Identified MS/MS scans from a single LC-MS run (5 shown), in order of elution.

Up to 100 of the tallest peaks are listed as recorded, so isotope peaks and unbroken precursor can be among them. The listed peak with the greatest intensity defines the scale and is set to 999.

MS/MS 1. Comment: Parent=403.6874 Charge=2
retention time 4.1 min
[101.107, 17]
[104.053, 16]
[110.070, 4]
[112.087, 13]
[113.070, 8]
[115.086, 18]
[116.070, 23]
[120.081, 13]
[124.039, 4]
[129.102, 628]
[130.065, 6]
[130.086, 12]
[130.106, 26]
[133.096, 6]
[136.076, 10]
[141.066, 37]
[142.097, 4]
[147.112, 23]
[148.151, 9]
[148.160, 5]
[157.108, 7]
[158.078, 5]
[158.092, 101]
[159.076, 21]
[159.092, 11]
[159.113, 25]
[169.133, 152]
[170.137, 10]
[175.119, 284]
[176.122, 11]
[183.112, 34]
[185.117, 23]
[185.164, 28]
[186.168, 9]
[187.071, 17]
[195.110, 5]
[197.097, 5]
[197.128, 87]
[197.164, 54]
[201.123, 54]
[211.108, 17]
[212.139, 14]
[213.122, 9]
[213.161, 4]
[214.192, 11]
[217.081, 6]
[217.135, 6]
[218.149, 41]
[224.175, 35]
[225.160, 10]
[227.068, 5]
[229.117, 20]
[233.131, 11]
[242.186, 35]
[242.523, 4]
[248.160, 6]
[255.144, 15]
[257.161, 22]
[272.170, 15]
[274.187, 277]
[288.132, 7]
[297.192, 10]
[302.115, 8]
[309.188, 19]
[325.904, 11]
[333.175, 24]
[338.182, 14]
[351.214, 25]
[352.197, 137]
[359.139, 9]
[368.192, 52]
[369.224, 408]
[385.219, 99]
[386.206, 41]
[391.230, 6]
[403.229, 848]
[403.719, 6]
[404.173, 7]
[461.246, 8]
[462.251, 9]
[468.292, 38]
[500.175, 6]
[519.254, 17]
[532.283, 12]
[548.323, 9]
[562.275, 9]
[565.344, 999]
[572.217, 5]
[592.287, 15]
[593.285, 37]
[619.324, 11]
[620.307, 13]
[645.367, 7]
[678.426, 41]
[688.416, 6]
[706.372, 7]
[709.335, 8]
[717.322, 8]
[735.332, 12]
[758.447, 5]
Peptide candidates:
1) ADTWDAK 0.90
Calculated mass: 805.3606 Da
Error: -0.5 ppm
Explained intensity: 17%
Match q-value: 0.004
Order taken from the database: none
Labelled peaks: 101.107 [immonium K] | 129.102 [y1-H2O] | 130.086 [y1-NH3] | 130.106 [y1-H2O isotope] | 147.112 [y1] | 159.076 [a2] | 159.092 [immonium W] | 187.071 [b2] | 201.123 [y2-NH3] | 218.149 [y2] | 333.175 [y3] | 519.254 [y4] | 620.307 [y5] | 717.322 [y6-H2O] | 735.332 [y6]

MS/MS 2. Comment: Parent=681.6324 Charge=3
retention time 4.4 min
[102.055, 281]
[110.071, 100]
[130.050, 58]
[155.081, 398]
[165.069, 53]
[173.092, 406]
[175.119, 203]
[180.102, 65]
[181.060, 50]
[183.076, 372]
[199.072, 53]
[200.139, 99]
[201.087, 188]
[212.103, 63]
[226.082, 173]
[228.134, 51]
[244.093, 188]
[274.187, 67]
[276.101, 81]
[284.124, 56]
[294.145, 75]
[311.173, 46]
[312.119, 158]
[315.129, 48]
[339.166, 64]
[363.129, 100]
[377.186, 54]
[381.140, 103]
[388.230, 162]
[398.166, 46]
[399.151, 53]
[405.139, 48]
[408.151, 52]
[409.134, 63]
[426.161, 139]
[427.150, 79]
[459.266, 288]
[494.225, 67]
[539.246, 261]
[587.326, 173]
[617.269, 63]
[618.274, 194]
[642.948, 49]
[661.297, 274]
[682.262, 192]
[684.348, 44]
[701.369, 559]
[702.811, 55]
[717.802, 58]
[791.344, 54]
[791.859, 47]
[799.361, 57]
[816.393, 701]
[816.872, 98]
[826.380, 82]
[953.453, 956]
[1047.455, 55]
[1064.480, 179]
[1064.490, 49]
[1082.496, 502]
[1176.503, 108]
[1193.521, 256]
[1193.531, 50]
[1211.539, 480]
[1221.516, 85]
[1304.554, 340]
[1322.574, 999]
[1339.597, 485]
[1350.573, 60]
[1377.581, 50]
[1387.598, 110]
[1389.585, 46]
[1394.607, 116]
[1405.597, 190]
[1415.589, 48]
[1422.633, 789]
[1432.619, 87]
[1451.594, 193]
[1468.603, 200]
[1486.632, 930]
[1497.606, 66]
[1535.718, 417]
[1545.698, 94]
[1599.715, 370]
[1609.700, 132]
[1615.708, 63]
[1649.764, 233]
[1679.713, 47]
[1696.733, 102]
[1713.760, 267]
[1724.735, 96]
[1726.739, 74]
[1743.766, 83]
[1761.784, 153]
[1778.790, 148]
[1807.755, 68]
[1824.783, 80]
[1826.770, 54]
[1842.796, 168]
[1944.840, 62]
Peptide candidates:
1) EAENLM(ox)QEEHDNQANVR 0.99
Calculated mass: 2041.8759 Da
Error: -0.3 ppm
Explained intensity: 68%
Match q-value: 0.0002
Order taken from the database: E1-A2
Labelled peaks: 102.055 [a1] | 110.071 [immonium H] | 173.092 [a2] | 175.119 [y1] | 183.076 [b2-H2O] | 200.139 [int(NL-CO)] | 201.087 [b2] | 226.082 [int(EN-H2O)] | 228.134 [int(NL)] | 244.093 [int(EN)] | 274.187 [y2] | 276.101 [int(M(ox)Q)] | 312.119 [b3-H2O] | 315.129 [int(AEN)] | 388.230 [y3] | 426.161 [b4-H2O] | 427.150 [b4-NH3] | 459.266 [y4] | 539.246 [b5-H2O] | 587.326 [y5] | 661.297 [y11-H2O++] | 684.348 [y6-NH3] | 701.369 [y6] | 799.361 [y7-NH3] | 816.393 [y7] | 953.453 [y8] | 1064.490 [y9-H2O] | 1082.496 [y9] | 1193.531 [y10-H2O] | 1211.539 [y10] | 1322.574 [y11-NH3] | 1339.597 [y11] | 1422.633 [y12-CH4SO] | 1486.632 [y12] | 1535.718 [y13-CH4SO] | 1599.715 [y13] | 1649.764 [y14-CH4SO] | 1696.733 [y14-NH3] | 1713.760 [y14] | 1824.783 [y15-H2O] | 1842.796 [y15]

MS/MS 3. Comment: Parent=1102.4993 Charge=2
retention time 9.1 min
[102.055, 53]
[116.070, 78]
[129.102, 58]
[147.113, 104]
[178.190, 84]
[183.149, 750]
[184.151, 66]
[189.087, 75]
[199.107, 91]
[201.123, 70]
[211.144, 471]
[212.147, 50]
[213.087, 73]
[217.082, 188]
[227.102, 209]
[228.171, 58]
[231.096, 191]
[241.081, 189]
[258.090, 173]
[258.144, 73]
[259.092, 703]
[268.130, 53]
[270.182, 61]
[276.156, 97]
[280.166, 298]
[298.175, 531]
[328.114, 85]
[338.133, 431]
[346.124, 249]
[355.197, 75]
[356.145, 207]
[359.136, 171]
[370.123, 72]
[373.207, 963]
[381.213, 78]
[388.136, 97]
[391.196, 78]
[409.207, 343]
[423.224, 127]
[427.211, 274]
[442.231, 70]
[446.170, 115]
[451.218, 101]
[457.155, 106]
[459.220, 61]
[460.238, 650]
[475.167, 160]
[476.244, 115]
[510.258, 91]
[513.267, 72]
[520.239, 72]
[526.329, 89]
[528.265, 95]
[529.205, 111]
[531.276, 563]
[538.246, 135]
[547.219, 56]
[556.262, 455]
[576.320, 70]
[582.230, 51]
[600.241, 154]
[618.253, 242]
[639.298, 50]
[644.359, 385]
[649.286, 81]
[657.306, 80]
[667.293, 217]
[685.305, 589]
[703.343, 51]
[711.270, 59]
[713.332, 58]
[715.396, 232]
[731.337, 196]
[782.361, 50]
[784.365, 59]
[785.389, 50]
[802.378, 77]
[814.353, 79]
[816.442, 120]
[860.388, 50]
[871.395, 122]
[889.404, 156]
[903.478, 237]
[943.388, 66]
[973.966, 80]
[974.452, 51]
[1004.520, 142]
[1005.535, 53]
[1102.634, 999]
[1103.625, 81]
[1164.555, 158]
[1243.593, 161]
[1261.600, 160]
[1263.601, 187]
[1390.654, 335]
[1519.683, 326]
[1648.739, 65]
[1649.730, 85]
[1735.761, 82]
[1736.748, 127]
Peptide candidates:
1) EEPLSEEEPC(cam)TSTAIASPEK 0.99
Calculated mass: 2202.9838 Da
Error: +0.1 ppm
Explained intensity: 73%
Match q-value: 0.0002
Order taken from the database: none
Labelled peaks: 102.055 [a1] | 129.102 [y1-H2O] | 147.113 [y1] | 183.149 [int(PL-CO)] | 184.151 [int(PL-CO) isotope] | 189.087 [int(TS)] | 199.107 [int(EP-CO)] | 201.123 [int(LS)] | 211.144 [int(PL)] | 212.147 [int(PL) isotope] | 217.082 [int(SE)] | 227.102 [int(EP)] | 231.096 [a2] | 241.081 [b2-H2O] | 258.090 [int(PC(cam))] | 258.144 [y2-H2O] | 259.092 [b2] | 276.156 [y2] | 280.166 [int(PLS-H2O)] | 298.175 [int(PLS)] | 328.114 [int(SEE-H2O)] | 338.133 [b3-H2O] | 346.124 [int(SEE)] | 355.197 [y3-H2O] | 356.145 [b3] | 359.136 [int(PC(cam)T)] | 370.123 [int(EEE-H2O)] | 373.207 [y3] | 388.136 [int(EEE)] | 442.231 [y4-H2O] | 446.170 [int(PC(cam)TS)] | 451.218 [b4-H2O] | 460.238 [y4] | 475.167 [int(SEEE)] | 513.267 [y5-H2O] | 528.265 [a5] | 531.276 [y5] | 538.246 [b5-H2O] | 547.219 [int(PC(cam)TST)] | 556.262 [b5] | 618.253 [int(PC(cam)TSTA)] | 644.359 [y6] | 657.306 [a6] | 667.293 [b6-H2O] | 685.305 [b6] | 715.396 [y7] | 814.353 [b7] | 816.442 [y8] | 903.478 [y9] | 943.388 [b8] | 1004.520 [y10] | 1164.555 [y11] | 1243.593 [y12-H2O] | 1261.600 [y12] | 1390.654 [y13] | 1519.683 [y14] | 1648.739 [y15] | 1649.730 [y15 isotope] | 1735.761 [y16]

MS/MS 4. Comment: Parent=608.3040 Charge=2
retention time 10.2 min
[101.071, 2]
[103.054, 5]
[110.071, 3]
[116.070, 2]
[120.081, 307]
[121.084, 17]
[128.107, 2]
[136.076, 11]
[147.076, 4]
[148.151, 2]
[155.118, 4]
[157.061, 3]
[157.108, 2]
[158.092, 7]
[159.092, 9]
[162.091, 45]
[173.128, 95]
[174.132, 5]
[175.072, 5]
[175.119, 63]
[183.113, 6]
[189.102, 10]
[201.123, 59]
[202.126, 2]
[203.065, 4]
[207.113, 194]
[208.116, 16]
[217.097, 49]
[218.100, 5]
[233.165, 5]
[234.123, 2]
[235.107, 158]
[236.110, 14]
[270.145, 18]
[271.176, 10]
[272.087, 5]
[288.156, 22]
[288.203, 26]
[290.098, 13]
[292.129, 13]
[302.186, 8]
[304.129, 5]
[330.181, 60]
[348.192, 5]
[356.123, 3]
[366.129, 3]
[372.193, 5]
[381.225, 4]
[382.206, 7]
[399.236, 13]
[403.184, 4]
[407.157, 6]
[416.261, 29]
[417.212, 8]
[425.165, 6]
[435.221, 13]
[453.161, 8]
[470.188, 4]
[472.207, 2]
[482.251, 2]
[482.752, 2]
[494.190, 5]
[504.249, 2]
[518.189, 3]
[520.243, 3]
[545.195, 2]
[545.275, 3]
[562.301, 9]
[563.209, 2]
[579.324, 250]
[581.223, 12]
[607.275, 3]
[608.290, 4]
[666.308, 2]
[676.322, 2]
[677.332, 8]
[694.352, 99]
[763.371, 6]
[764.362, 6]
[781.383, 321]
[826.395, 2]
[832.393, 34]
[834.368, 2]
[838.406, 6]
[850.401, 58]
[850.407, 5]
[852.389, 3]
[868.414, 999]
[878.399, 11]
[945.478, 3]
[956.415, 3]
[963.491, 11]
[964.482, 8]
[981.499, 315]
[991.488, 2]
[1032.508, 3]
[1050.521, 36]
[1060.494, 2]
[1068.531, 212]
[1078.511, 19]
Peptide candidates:
1) FSISSDYQLR 0.99
Calculated mass: 1214.5932 Da
Error: +0.2 ppm
Explained intensity: 93%
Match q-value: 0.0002
Order taken from the database: none
Labelled peaks: 101.071 [immonium Q] | 120.081 [immonium F] | 121.084 [immonium F isotope] | 136.076 [immonium Y] | 147.076 [int(SS-CO)] | 157.061 [int(SS-H2O)] | 157.108 [y1-H2O] | 158.092 [y1-NH3] | 173.128 [int(SI-CO)] | 174.132 [int(SI-CO) isotope] | 175.072 [int(SS)] | 175.119 [y1] | 183.113 [int(SI-H2O)] | 201.123 [int(SI)] | 202.126 [int(SI) isotope] | 203.065 [int(SD)] | 207.113 [a2] | 208.116 [a2 isotope] | 217.097 [b2-H2O] | 218.100 [b2-H2O isotope] | 235.107 [b2] | 236.110 [b2 isotope] | 270.145 [int(SIS-H2O)] | 271.176 [y2-NH3] | 272.087 [int(SSD-H2O)] | 288.156 [int(SIS)] | 288.203 [y2] | 290.098 [int(SSD)] | 292.129 [int(YQ)] | 330.181 [b3-H2O] | 348.192 [b3] | 366.129 [int(SDY)] | 399.236 [y3-NH3] | 403.184 [int(ISSD)] | 407.157 [int(DYQ)] | 416.261 [y3] | 417.212 [b4-H2O] | 435.221 [b4] | 453.161 [int(SSDY)] | 482.251 [y8-H2O++] | 482.752 [y8-H2O++ isotope] | 494.190 [int(SDYQ)] | 504.249 [b5-H2O] | 520.243 [int(DYQL)] | 562.301 [y4-NH3] | 579.324 [y4] | 694.352 [y5] | 763.371 [y6-H2O] | 764.362 [y6-NH3] | 781.383 [y6] | 850.401 [y7-H2O] | 868.414 [y7] | 963.491 [y8-H2O] | 964.482 [y8-NH3] | 981.499 [y8] | 1050.521 [y9-H2O] | 1068.531 [y9]

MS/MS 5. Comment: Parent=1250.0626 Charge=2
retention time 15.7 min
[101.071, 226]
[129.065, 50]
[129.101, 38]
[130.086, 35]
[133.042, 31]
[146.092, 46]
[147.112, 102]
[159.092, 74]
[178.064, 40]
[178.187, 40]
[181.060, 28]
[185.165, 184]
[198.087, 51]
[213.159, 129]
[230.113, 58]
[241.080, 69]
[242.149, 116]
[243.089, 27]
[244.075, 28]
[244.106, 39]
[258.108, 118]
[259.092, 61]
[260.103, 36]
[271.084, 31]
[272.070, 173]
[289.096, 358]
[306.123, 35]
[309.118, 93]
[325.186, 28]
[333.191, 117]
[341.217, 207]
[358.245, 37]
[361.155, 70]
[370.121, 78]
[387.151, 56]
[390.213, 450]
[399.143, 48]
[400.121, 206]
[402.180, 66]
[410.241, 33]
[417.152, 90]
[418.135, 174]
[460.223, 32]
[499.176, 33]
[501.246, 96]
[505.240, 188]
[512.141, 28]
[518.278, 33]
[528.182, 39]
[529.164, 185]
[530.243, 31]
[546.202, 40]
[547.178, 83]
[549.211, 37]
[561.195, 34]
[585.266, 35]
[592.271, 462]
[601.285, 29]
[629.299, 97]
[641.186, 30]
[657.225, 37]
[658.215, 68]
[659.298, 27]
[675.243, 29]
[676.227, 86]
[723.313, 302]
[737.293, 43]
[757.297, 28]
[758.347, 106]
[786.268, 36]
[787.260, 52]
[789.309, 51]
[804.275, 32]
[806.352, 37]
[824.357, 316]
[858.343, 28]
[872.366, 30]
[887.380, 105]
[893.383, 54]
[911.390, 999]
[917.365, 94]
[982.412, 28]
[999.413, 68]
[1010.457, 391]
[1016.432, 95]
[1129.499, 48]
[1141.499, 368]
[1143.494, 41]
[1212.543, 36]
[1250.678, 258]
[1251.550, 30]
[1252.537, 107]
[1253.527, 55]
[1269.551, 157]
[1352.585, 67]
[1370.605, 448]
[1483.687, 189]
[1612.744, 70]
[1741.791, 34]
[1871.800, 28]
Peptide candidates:
1) VLQC(cam)QEEELTQMVSTMSDGWK 0.99
Calculated mass: 2498.1127 Da
Error: -0.8 ppm
Explained intensity: 72%
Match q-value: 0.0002
Order taken from the database: V1-L2
Labelled peaks: 101.071 [immonium Q] | 129.101 [y1-H2O] | 130.086 [y1-NH3] | 133.042 [immonium C(cam)] | 147.112 [y1] | 159.092 [immonium W] | 185.165 [a2] | 213.159 [b2] | 230.113 [int(TQ)] | 241.080 [int(EE-H2O)] | 242.149 [int(LQ)] | 244.106 [int(GW)] | 258.108 [int(QE)] | 259.092 [int(EE)] | 260.103 [int(QM)] | 289.096 [int(QC(cam))] | 333.191 [y2] | 341.217 [b3] | 361.155 [int(TQM)] | 387.151 [int(QEE)] | 390.213 [y3] | 402.180 [int(LQC(cam))] | 417.152 [int(QC(cam)Q)] | 418.135 [int(C(cam)QE)] | 460.223 [int(TQMV)] | 501.246 [b4] | 505.240 [y4] | 547.178 [int(C(cam)QEE)] | 592.271 [y5] | 629.299 [b5] | 723.313 [y6] | 758.347 [b6] | 806.352 [y7-H2O] | 824.357 [y7] | 893.383 [y8-H2O] | 911.390 [y8] | 999.413 [b8-NH3] | 1010.457 [y9] | 1016.432 [b8] | 1141.499 [y10] | 1212.543 [b10-H2O] | 1252.537 [y11-NH3] | 1269.551 [y11] | 1352.585 [y12-H2O] | 1370.605 [y12] | 1483.687 [y13]

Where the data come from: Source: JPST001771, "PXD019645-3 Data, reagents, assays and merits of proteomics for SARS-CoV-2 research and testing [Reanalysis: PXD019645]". Protease for the digest: trypsin. For these measurements the instrument was Orbitrap Fusion Lumos.